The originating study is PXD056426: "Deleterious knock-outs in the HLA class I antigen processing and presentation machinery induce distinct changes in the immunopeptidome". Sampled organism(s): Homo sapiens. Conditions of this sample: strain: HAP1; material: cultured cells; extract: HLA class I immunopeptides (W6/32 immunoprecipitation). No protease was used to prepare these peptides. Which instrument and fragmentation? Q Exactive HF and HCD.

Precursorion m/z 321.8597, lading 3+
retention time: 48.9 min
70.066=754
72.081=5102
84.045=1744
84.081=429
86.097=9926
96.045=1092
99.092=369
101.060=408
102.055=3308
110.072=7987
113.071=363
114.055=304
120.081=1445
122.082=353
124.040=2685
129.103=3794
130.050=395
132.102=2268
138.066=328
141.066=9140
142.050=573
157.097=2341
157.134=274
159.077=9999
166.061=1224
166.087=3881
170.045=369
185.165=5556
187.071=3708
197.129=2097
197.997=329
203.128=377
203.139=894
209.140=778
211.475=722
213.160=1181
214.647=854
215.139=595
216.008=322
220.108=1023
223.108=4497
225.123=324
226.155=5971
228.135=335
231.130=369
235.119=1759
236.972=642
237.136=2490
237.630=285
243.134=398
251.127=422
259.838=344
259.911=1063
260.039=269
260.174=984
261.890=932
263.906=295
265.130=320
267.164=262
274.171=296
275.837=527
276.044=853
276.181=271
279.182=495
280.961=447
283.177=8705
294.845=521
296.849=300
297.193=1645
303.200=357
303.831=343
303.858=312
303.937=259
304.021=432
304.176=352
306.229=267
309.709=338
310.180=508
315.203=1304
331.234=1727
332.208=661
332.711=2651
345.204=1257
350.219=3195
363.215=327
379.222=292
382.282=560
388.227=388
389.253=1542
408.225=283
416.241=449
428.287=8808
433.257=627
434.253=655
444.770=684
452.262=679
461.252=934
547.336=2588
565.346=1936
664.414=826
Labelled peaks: 70.07 (immonium P) | 72.08 (immonium V) | 84.05 (immonium E-H2O) | 84.08 (immonium K-NH3) | 86.10 (immonium L/I) | 102.06 (immonium E) | 110.07 (immonium H) | 132.10 (y1) | 159.08 (a2) | 185.17 (int(LV-CO)) | 187.07 (b2) | 203.14 (y2) | 209.14 (int(VH-CO)) | 213.16 (int(LV)) | 214.65 (y4^2+) | 215.14 (int(EL-CO)) | 225.12 (int(EL-H2O)) | 226.16 (int(PK)) | 235.12 (int(HP)) | 237.14 (int(VH)) | 243.13 (int(EL)) | 259.84 (y7^3+) | 283.18 (y5^2+) | 297.19 (int(PKA)) | 331.23 (y3) | 332.71 (y6^2+) | 350.22 (int(LVH)) | 363.22 (int(HPK)) | 389.25 (y7^2+) | 408.23 (b8-NH3^2+) | 428.29 (y4) | 434.25 (int(HPKA)) | 444.77 (y8-H2O^2+) | 565.35 (y5) | 664.41 (y6)
Possible identities: {"GELVHPKAL": "very strong"}
PTMs: none
Chemical formula: C44H74N12O12
Precursor error: +2.4 ppm
Protein match: Heterochromatin protein 1-binding protein 3 (HP1BP3, Q5SSJ5)
Residues: 8-16
Order not fixed by the main ion series: G1-E2